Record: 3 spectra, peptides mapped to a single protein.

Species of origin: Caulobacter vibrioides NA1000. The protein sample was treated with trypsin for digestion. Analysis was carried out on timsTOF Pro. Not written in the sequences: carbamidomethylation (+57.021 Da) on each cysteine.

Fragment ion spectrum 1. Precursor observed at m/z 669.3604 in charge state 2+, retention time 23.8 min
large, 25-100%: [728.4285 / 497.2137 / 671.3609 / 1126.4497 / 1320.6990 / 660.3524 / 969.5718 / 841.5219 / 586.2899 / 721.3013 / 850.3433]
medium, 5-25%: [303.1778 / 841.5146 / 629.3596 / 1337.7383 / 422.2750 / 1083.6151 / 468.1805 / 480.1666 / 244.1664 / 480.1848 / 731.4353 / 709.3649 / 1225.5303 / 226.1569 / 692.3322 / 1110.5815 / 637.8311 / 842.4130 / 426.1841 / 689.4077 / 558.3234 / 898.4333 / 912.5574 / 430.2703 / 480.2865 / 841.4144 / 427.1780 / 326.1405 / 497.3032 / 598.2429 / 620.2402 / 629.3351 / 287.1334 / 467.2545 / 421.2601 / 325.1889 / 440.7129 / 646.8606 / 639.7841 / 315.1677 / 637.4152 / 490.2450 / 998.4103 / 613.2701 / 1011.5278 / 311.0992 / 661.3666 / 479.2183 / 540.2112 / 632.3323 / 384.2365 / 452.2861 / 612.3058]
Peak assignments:
303.1778: y2 +QR
586.2899: y5 +PAD
841.4144: y8 +PGT
898.4333: y9 +G
1011.5278: y10 +L
1110.5815: y11 +V
497.3032: b5
440.7129: y9-H2O^2
422.2750: b4-H2O
480.2865: b5-NH3
660.3524: precursor-H2O^2
First choice: QVVLGPGTPADQR
Confidence: very high, 99%

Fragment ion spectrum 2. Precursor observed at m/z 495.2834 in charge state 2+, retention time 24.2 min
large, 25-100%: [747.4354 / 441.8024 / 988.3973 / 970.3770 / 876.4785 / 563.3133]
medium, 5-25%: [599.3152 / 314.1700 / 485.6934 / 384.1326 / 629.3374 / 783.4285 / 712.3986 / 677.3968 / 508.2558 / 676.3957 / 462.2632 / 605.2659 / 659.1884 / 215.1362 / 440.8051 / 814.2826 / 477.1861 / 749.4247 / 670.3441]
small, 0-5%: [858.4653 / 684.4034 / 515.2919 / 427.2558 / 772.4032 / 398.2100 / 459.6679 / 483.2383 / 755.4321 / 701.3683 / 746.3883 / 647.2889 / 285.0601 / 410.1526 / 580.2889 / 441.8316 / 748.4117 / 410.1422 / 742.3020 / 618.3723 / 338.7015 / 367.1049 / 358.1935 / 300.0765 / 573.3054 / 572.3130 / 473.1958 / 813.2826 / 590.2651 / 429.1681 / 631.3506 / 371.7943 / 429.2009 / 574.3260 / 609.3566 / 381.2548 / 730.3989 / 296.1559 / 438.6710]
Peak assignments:
462.2632: y4
563.3133: y5 +T
676.3957: y6 +L
338.7015: y6^2
747.4354: y7 +A
876.4785: y8 +E
314.1700: b3 +IEA
427.2558: b4 +L
730.3989: y7-NH3
858.4653: y8-H2O
296.1559: b3-H2O
215.1362: a2
First choice: IEALTTSVR
Confidence: very high, 99%

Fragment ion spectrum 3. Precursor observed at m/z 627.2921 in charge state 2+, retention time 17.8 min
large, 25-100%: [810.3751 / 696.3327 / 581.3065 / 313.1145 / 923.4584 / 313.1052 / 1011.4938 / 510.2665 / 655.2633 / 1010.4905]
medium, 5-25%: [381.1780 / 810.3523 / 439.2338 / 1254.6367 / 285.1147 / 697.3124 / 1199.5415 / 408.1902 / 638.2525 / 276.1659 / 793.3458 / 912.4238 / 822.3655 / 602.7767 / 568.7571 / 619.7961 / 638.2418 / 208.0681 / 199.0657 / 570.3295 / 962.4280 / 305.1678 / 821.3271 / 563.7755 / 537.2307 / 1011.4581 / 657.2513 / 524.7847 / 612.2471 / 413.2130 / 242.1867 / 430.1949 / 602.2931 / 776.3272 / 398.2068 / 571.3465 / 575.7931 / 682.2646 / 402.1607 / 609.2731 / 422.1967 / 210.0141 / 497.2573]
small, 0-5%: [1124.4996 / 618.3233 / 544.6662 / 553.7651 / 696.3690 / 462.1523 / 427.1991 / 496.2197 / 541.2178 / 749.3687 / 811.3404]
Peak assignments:
276.1659: y2 +TR
439.2338: y3 +Y
510.2665: y4 +A
581.3065: y5 +A
696.3327: y6 +D
810.3751: y7 +N
923.4584: y8 +L
1010.4905: y9 +S
793.3458: y7-NH3
553.7651: y10-H2O^2
313.1145: b3-H2O
655.2633: b6-H2O
430.1949: internal-SLND
1011.4938: y9 isotope
First choice: ENSLNDAAYTR
Confidence: very high, 99%

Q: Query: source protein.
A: FecR family protein (CCNA_02791, A0A0H3CBH1).

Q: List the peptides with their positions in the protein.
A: ENSLNDAAYTR (55-65), IEALTTSVR (66-74), QVVLGPGTPADQR (304-316).

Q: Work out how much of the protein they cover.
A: Sequence coverage: 33/357 residues, 9%.